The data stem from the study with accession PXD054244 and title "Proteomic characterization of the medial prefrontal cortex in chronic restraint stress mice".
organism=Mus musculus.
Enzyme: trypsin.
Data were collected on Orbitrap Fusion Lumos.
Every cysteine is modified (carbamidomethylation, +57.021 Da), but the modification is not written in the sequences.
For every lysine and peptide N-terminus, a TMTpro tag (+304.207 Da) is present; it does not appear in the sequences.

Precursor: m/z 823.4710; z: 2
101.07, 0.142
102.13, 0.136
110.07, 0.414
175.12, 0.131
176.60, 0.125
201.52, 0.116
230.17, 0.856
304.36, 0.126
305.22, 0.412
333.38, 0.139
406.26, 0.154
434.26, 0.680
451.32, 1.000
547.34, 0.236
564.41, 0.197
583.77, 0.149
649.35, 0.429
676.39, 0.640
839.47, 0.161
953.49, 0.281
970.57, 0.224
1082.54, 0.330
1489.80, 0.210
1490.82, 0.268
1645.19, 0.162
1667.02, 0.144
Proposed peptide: ELEYNEIK (very strong)
Mods: only the fixed ones
Matched intensity: 53%
Bonds covered: 6 of 7
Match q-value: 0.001
Source protein: DDB1- and CUL4-associated factor 11 (Dcaf11, Q91VU6)
Residues: 103-110
Protein's organism: Mus musculus
Neutral mass: 1644.927 Da
Order not shown by the fragments: Y4-N5
Assigned peaks:
y1	451.32
b1	434.26
b3	676.39
intact tag	305.22
b6	1082.54
b5	953.49
b2	547.34
y5	970.57
y2	564.41
a1	406.26